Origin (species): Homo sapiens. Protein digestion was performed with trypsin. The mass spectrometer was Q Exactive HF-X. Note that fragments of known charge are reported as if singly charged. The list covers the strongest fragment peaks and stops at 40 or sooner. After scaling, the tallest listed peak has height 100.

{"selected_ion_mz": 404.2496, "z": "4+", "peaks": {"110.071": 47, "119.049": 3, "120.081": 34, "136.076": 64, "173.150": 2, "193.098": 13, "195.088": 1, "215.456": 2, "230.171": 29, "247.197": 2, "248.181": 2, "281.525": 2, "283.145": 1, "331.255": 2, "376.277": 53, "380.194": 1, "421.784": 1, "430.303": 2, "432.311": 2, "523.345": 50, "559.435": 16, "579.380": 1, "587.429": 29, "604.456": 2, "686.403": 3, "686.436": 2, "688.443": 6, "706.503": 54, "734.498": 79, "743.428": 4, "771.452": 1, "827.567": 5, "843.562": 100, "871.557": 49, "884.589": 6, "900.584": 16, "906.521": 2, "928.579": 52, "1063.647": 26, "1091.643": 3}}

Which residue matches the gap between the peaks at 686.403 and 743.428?
Difference 57.025, in line with glycine (G) (residue mass 57.021).

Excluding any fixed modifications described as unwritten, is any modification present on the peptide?
Yes, the following: a TMT 6/10/11-plex tag on the N-terminus, a TMT 6/10/11-plex tag on K1 and a TMT 6/10/11-plex tag on K7.

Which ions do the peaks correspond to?
376.277  y1+
523.345  y2+
686.403  y3+
743.428  y4+
587.429  b1+
734.498  b2+
871.557  b3+
928.579  b4+
1091.643  b5+
559.435  a1+
706.503  a2+
843.562  a3+
900.584  a4+
1063.647  a5+
195.088  internal HG
110.071  Imm-H
120.081  Imm-F
136.076  Imm-Y
230.171  intact tag

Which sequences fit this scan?
[TMT6plex]-K[TMT6plex]FHGYFK[TMT6plex]
How sure: confident
Other contenders: none close

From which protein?
Oxidized purine nucleoside triphosphate hydrolase (NUDT1, P36639), residues 132 to 138.

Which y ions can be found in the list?
y1, y2, y3 and y4.